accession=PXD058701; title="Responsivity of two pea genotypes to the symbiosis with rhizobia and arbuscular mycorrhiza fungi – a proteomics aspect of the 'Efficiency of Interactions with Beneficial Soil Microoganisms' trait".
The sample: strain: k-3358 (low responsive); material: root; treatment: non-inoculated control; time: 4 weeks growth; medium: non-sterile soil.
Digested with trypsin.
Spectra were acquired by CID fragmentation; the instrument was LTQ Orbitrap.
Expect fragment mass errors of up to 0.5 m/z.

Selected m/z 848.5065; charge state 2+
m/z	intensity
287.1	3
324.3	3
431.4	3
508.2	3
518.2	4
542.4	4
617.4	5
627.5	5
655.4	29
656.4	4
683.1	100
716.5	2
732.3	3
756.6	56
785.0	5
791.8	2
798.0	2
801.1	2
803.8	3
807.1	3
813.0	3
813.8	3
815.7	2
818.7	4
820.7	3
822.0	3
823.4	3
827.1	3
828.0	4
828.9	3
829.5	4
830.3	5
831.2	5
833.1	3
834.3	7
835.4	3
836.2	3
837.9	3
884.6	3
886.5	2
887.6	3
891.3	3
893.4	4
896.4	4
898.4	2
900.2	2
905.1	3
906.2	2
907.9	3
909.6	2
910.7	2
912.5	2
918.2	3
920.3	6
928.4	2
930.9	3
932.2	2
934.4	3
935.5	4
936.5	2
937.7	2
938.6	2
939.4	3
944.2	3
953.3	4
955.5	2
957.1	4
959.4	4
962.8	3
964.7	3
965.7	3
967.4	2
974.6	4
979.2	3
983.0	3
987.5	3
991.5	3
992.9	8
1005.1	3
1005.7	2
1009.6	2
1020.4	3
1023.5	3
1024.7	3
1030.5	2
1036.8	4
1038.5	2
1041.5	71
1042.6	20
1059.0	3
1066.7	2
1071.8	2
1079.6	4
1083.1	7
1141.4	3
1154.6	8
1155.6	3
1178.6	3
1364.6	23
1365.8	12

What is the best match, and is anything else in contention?
ALFPIIPDLVVSGINK (0.99)

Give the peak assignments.
518.2,y5
542.4,b5
617.4,y6
655.4,b6
656.4,b6 13C
683.1,y13(2+)
716.5,y7
756.6,y14(2+)
829.5,y8
1041.5,y10
1042.6,y10 13C
1079.6,b10
1154.6,y11
1155.6,y11 13C
1364.6,y13
1365.8,y13 13C

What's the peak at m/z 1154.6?
The peak at m/z 1154.6 belongs to y11, i.e. the last 11 residues (IPDLVVSGINK), charge 1+.